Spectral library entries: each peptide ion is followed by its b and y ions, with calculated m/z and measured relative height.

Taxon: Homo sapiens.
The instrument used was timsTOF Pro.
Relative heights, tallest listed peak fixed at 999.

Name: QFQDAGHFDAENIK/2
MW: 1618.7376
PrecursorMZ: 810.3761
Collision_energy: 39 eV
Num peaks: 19
260.197 496 y2
276.134 543 b2
374.240 67 y3
503.282 510 y4
519.220 67 b4
574.320 999 y5
590.257 288 b5
647.278 402 b6
689.346 268 y6
784.337 94 b7
836.415 355 y7
973.474 429 y8
1030.495 476 y9
1046.433 74 b9
1101.532 188 y10
1117.470 409 b10
1216.559 322 y11
1344.618 248 y12
1360.555 288 b12

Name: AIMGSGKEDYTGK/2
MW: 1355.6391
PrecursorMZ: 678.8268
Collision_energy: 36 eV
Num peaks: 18
204.134 738 y2
305.182 916 y3
316.169 392 b3
373.190 155 b4
460.222 571 b5
468.245 595 y4
517.244 547 b6
583.272 797 y5
645.339 119 b7
712.315 547 y6
774.381 309 b8
840.410 369 y7
889.408 690 b9
897.431 999 y8
984.463 523 y9
1041.485 523 y10
1153.519 238 b11
1172.525 690 y11

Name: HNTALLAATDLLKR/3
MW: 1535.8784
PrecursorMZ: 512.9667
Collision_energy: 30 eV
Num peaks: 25
252.109 219 b2
265.195 224 y4 2+
303.214 290 y2
322.708 401 y5 2+
353.157 430 b3
361.203 233 b7 2+
373.232 355 y6 2+
408.751 303 y7 2+
416.298 546 y3
424.194 378 b4
444.269 247 y8 2+
504.759 261 b10 2+
529.382 290 y4
537.278 999 b5
643.396 243 y12 2+
644.409 275 y5
650.362 518 b6
700.417 257 y13 2+
721.399 322 b7
745.457 233 y6
792.436 61 b8
816.494 299 y7
887.531 299 y8
893.484 112 b9
1000.615 117 y9

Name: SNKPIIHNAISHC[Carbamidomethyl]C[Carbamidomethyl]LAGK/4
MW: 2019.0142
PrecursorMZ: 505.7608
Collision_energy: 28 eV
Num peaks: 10
388.255 462 y4
395.732 298 b7 2+
427.230 253 b4
523.250 313 y9 2+
540.314 179 b5
548.286 261 y5
615.790 999 y11 2+
684.319 544 y12 2+
708.317 447 y6
740.861 149 y13 2+

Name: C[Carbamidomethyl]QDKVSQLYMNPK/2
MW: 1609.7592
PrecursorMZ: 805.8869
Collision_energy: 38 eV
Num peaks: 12
244.166 176 y2
489.249 514 y4
532.218 632 b4
631.287 705 b5
652.312 999 y5
765.396 617 y6
893.455 896 y7
959.461 779 b8
980.487 764 y8
1079.555 176 y9
1122.525 353 b9
1322.677 543 y11

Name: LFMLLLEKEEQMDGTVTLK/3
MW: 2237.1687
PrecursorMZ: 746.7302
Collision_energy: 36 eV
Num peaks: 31
260.197 254 y2
261.160 595 b2
361.245 166 y3
392.200 785 b3
432.728 325 y8 2+
460.313 642 y4
505.284 404 b4
561.279 159 y10 2+
561.361 674 y5
618.368 579 b5
618.382 349 y6
623.841 563 b10 2+
625.800 198 y11 2+
687.871 341 b11 2+
689.848 444 y12 2+
733.409 87 y7
754.369 404 y13 2+
810.904 682 b13 2+
810.911 848 y14 2+
839.415 317 b14 2+
864.450 174 y8
867.453 563 y15 2+
923.995 999 y16 2+
989.515 833 y17 2+
989.997 745 b17 2+
992.508 103 y9
1063.050 396 y18 2+
1121.551 491 y10
1246.675 87 b10
1250.593 309 y11
1374.734 396 b11

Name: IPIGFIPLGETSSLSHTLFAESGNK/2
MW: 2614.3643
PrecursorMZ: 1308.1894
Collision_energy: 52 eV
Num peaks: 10
405.209 731 y4
528.318 624 b5
534.252 446 y5
605.289 856 y6
641.402 500 b6
738.455 214 b7
752.357 999 y7
851.539 428 b8
966.489 178 y9
1190.580 696 y11

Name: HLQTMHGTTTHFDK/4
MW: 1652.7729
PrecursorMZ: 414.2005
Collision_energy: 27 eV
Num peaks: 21
251.150 418 b2
262.140 418 y2
324.161 380 y5 2+
374.682 835 b6 2+
374.685 559 y6 2+
379.209 440 b3
403.192 447 b7 2+
409.208 209 y3
453.716 403 b8 2+
453.719 500 y8 2+
480.257 999 b4
504.240 500 b9 2+
546.267 171 y4
611.297 619 b5
638.293 201 y11 2+
647.315 171 y5
748.356 313 b6
748.362 261 y6
805.377 529 b7
849.410 164 y7
906.425 336 b8

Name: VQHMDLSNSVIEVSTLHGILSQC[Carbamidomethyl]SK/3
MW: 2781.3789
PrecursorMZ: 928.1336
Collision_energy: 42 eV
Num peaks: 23
365.193 858 b3
394.175 628 y3
506.729 999 b9 2+
556.264 845 b10 2+
611.261 307 b5
665.843 692 y12 2+
677.327 577 b12 2+
722.350 307 y6
724.345 307 b6
726.861 730 b13 2+
770.377 807 b14 2+
835.434 384 y7
892.456 474 y8
929.491 768 y17 2+
945.973 166 b17 2+
986.512 410 y18 2+
1012.452 384 b9
1029.515 653 y9
1031.025 141 b19 2+
1144.083 551 y21 2+
1209.604 448 y22 2+
1224.604 128 b11
1429.747 141 y13